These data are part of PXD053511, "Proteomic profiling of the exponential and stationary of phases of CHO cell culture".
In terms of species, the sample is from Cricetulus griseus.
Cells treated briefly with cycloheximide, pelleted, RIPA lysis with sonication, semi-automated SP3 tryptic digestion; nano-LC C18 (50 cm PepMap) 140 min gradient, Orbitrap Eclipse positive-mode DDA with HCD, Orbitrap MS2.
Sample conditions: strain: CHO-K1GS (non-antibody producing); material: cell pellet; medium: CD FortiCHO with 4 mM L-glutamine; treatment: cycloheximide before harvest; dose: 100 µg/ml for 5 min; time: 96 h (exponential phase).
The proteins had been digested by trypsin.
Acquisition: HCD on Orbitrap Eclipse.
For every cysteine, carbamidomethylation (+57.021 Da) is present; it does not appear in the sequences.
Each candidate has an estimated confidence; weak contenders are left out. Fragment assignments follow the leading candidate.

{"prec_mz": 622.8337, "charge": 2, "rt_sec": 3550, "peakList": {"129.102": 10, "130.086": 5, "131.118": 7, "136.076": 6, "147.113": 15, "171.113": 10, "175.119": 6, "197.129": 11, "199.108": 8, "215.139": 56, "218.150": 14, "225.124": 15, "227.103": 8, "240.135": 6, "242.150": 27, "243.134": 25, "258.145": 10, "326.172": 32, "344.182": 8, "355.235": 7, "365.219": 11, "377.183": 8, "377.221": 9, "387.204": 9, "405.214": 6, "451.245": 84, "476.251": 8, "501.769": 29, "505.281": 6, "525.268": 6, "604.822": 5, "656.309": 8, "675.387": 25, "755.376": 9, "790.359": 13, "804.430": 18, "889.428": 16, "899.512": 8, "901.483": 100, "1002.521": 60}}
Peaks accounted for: y1 +K 147.113, y3 +MV 377.221, y4 +Q 505.281, y6 +GL 675.387, y7 +E 804.430, y8 +P 901.483, y8²⁺ 451.245, y9 +T 1002.521, y9²⁺ 501.769, b2 +EI 243.134, b3 +T 344.182, y1-H2O 129.102, y1-NH3 130.086, b2-H2O 225.124, b3-H2O 326.172, a2 215.139, internal GL 171.113, internal TP 199.108, internal PE 227.103, internal LQ 242.150, internal PEGLQ 525.268, internal PEGLQM 656.309
Best hit: EITPEGLQMVK
Assignment confidence: confident, 99%
Mods: none | Precursor error: +3.7 ppm | Share of listed intensity explained: 78% | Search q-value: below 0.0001